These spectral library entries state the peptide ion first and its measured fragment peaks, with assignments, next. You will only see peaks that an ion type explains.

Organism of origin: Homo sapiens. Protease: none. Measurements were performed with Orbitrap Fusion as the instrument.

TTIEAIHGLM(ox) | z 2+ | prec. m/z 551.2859
1101.564 [100] <p>; 899.465 [37] <y8>
786.383 [21] <y7>; 86.097 [17] <imm L/I>
473.219 [11] <y4>; 657.341 [11] <y6>
110.071 [9] <imm H>; 203.103 [9] <b2>
175.108 [9] <a2>; 936.517 [8] <b9>
166.054 [7] <y1>; 298.177 [4] <b3-H2O>
185.093 [4] <b2-H2O>; 195.088 [4] <internal-HG>
835.469 [3] <y8-CH4SO>; 409.221 [3] <y4-CH4SO>
586.303 [3] <y5>; 243.134 [2] <internal-IE>
308.172 [2] <internal-IHG>; 768.369 [2] <y7-H2O>
451.230 [2] <internal-EAIH>; 251.151 [2] <internal-IH>
722.386 [2] <y7-CH4SO>
Confidence: 0.99

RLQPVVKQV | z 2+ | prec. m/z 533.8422
1066.684 [100] <p>; 821.543 [13] <b7>
693.447 [8] <b6>; 665.452 [5] <a6>
949.603 [5] <b8>; 594.378 [4] <b5>
566.383 [3] <a5>; 398.255 [3] <b3>
228.136 [3] <y2-H2O>; 466.300 [3] <b8-H2O++>
84.081 [3] <imm K-NH3>; 229.120 [2] <y2-NH3>
101.072 [2] <imm Q>; 86.097 [2] <imm L/I>
84.045 [2] <imm Q-NH3>; 525.331 [1] <p-NH3++>
Confidence: 0.99

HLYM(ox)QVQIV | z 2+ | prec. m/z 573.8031
916.443 [100] <b7>; 1029.529 [60] <b8>
788.383 [42] <b6>; 86.097 [42] <imm L/I>
689.313 [21] <b5>; 231.172 [14] <y2>
760.385 [10] <a6>; 84.044 [10] <imm Q-NH3>
561.255 [9] <b4>; 101.071 [8] <imm Q>
251.152 [7] <b2>; 414.218 [7] <b3>
110.072 [6] <imm H>; 396.207 [6] <b3-H2O>
Confidence: 0.99

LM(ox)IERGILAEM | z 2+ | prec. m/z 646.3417
1291.677 [100] <p>; 1142.623 [18] <b10>
1013.583 [13] <b9>; 942.545 [11] <b8>
829.460 [8] <b7>; 1031.556 [7] <y9>
261.090 [5] <y2-H2O>; 949.587 [4] <b9-CH4SO>
150.058 [3] <y1>; 878.546 [2] <b8-CH4SO>
279.101 [2] <y2>; 765.466 [2] <b7-CH4SO>
507.295 [2] <b9++>; 350.138 [2] <y3>
261.127 [2] <b2>; 1078.630 [1] <b10-CH4SO>
415.234 [1] <b7++>; 716.375 [1] <b6>
614.341 [1] <p-CH4SO++>; 463.223 [1] <y4>
637.339 [1] <p-H2O++>; 918.472 [1] <y8>
914.553 [1] <a8>
Confidence: 0.99

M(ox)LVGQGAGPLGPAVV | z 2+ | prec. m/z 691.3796
1264.673 [100] <b14>; 1165.597 [44] <b13>
997.513 [31] <b11>; 940.491 [22] <b10>
730.355 [11] <b8>; 442.267 [10] <y5>
673.333 [10] <b7>; 709.423 [8] <y8>
325.187 [7] <internal-GPLG>; 545.277 [7] <b5>
226.118 [6] <internal-AGP>; 682.374 [6] <p-H2O++>
217.154 [6] <y2>; 261.127 [5] <b2>
360.196 [5] <b3>; 1022.562 [4] <y12>
268.166 [4] <internal-GPL>; 155.081 [4] <internal-GP>
837.481 [4] <y10>; 141.102 [4] <internal-PA-CO>
979.506 [4] <b11-H2O>; 385.245 [4] <y4>
169.097 [3] <internal-PA>; 652.403 [3] <y7>
233.132 [3] <a2>; 296.197 [3] <b3-CH4SO>
713.335 [3] <b8-NH3>; 602.299 [3] <b6>
Confidence: 0.99

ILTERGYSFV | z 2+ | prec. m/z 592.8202
1184.633 [100] <p>; 958.464 [35] <y8>
1067.554 [11] <b9>; 920.484 [11] <b8>
120.081 [10] <imm F>; 199.181 [9] <a2>
1039.555 [8] <a9>; 1071.545 [7] <y9>
902.474 [5] <b8-H2O>; 892.490 [4] <a8>
1049.537 [4] <b9-H2O>; 227.176 [4] <b2>
833.453 [4] <b7>; 805.457 [3] <a7>
265.155 [3] <y2>; 118.086 [2] <y1>
857.418 [2] <y7>; 728.374 [1] <y6>
1053.540 [1] <y9-H2O>
Confidence: 0.99